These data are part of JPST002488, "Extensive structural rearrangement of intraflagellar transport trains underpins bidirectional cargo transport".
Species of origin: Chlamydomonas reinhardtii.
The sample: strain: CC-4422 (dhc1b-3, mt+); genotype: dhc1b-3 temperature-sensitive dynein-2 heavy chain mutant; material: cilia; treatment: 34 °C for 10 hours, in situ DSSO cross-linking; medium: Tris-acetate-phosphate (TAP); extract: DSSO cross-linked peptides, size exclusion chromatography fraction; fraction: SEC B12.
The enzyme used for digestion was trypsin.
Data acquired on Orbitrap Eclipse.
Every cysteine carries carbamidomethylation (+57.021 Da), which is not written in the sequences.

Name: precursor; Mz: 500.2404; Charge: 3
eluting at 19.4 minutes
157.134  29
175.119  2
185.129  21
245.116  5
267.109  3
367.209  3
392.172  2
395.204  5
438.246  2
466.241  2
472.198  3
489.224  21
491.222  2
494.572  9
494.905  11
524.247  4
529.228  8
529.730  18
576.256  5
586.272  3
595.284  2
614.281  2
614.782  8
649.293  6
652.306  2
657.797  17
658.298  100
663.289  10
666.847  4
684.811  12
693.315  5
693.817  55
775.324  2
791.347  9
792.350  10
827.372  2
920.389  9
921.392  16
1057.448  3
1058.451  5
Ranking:
#1 LASGLHEQSSPGCR - 0.99
Modified residues: only the fixed ones
Elemental formula: C60H99N21O22S
Calculated mass: 1497.6994 Da
Error: -0.0 ppm
Cleavages seen: 11 of 13
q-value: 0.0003
Stretches of unproven order: G4-L5, G12-C13
Ion assignments: {"a2+": 157.134, "b2+": 185.129, "y4+": 489.224, "y12++": 657.797, "y6+": 663.289, "y8+": 920.389, "y7+": 791.347, "y9++": 529.228, "y4++": 245.116, "y13++": 693.315, "int(SGLH)": 395.204, "y5+": 576.256, "int(HE)": 267.109, "y4-NH3+": 472.198, "y9+": 1057.448, "y1+": 175.119, "y3+": 392.172, "y11++": 614.281}